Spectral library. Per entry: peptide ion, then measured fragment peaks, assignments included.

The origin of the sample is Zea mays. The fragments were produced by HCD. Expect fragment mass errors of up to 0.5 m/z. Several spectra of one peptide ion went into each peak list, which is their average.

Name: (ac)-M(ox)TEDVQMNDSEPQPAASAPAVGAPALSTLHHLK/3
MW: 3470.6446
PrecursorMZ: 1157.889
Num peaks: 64
141.13 17
169.07 23
190.11 45 b1
226.17 37
231.09 16
240.14 19
273.22 16 b2-H2O
291.10 17 b2
297.21 16
309.23 15
327.23 21
346.17 68
347.09 17
380.25 15 y3-NH3
394.33 15
396.34 19
397.29 30 y3
398.37 17
399.30 15
402.19 23 b3-H2O
420.29 15 b3
445.21 19
465.42 20
517.24 85 b4-H2O
518.24 18 b4-H2O isotope
534.36 29 y4
535.25 63 b4
536.29 20 b4 isotope
552.40 15
559.12 45 y10^2+
573.36 15
605.37 15
616.32 20 b5-H2O
623.27 37
634.30 43 b5
672.68 15 y13^2+
756.73 65 y15^2+
835.61 35 y7 or y17^2+
893.47 21 b7
925.81 16
948.67 17 y8
955.32 68 y20^2+
956.13 14
1067.88 85 y22^2+
1068.70 29
1116.72 100 y10
1117.75 56 y10 isotope
1149.37 16
1176.18 23
1187.84 17 y11
1244.77 62 y12
1245.80 39 y12 isotope
1290.62 26 y26^2+
1343.82 17 y13
1356.18 30 y27^2+
1356.95 18
1411.66 17
1511.98 94 y15
1512.97 61 y15 isotope
1514.00 25
1583.07 17 y16 or y31-NH3^2+
1670.08 16 y17
1671.13 17 y17 isotope
1909.94 18
Est. probability: 0.99